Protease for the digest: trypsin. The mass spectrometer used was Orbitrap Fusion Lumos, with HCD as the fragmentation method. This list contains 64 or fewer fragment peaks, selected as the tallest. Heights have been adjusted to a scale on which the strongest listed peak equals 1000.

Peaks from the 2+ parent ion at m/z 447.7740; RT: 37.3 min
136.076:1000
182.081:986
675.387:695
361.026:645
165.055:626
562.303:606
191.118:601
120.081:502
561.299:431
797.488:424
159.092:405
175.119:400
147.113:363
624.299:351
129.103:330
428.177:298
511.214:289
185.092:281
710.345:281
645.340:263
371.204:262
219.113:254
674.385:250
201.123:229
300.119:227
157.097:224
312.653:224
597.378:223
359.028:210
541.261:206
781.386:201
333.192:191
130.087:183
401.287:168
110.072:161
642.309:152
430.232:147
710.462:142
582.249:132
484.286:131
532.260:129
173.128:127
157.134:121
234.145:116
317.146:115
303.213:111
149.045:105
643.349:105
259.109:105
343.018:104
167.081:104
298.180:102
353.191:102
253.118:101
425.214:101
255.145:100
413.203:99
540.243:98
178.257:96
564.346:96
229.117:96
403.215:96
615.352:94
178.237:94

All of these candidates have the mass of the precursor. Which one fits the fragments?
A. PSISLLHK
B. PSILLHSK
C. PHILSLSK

B, peptide PSILLHSK. Matched b and y ions by option: 6 for A, 9 for B and 3 for C.

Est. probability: 99%
What each peak is: 110.072 = H immonium | 129.103 = y1-H2O | 130.087 = y1-NH3 | 147.113 = y1 | 157.097 = a2 | 167.081 = b2-H2O | 185.092 = b2 | 234.145 = y2 | 298.180 = b3 | 353.191 = y3-H2O | 371.204 = y3 | 484.286 = y4 | 597.378 = y5 | 710.462 = y6 | 797.488 = y7